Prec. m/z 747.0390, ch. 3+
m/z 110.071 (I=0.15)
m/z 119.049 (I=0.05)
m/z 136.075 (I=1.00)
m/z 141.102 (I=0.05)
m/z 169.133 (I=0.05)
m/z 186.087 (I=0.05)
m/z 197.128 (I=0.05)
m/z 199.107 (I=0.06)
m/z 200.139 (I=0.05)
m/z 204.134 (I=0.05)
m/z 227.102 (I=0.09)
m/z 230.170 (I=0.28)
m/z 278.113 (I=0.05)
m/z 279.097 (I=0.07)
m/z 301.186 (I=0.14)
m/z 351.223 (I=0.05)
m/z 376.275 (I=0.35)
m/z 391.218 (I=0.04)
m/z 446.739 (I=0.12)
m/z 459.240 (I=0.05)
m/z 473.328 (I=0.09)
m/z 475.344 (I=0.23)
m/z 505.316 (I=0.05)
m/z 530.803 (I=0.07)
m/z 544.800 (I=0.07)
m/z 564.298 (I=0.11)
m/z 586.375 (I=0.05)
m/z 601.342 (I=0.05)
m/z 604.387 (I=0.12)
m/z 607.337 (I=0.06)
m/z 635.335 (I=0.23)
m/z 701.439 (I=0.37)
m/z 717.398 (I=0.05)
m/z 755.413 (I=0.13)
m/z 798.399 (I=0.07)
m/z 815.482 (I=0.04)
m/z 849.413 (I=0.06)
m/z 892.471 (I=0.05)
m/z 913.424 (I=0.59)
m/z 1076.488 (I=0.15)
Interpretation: [TMT6plex]-GYNAYDYYNANPEVK[TMT6plex]
Reliability: 99%
Mods: a TMT 6/10/11-plex tag on the N-terminus and a TMT 6/10/11-plex tag on K15
Formula: C97[13C]8H149N21[15N]2O31
Calculated monoisotopic mass: 2238.0999 Da
Share of listed intensity explained: 74%
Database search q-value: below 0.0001
From protein: Glycogen phosphorylase (Glyp, Q9XTL9)
Protein's organism: Drosophila melanogaster
Explained peaks: 136.075 is imm(Y), 913.424 is b6, 701.439 is y4, 376.275 is y1, 230.170 is whole tag, 475.344 is y2, 635.335 is b4, 1076.488 is b7, 604.387 is y3, 564.298 is b3, 227.102 is internal-PE, 279.097 is internal-YD, 798.399 is b5, 607.337 is a4, 199.107 is internal-PE-CO, 186.087 is internal-NA, 351.223 is y4^2, 278.113 is internal-YN, 586.375 is y3-H2O, 815.482 is y5

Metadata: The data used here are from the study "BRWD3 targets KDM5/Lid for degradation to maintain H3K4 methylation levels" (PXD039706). The sample comes from Drosophila melanogaster. Sample details: material: embryos; time: 18-24 h after egg laying; extract: anti-HA immunoprecipitation; mixed conditions: BRWD3-HA IP and Oregon-R control IP, 3 replicates each. Digested with trypsin. Spectra were recorded on Orbitrap Fusion using HCD fragmentation.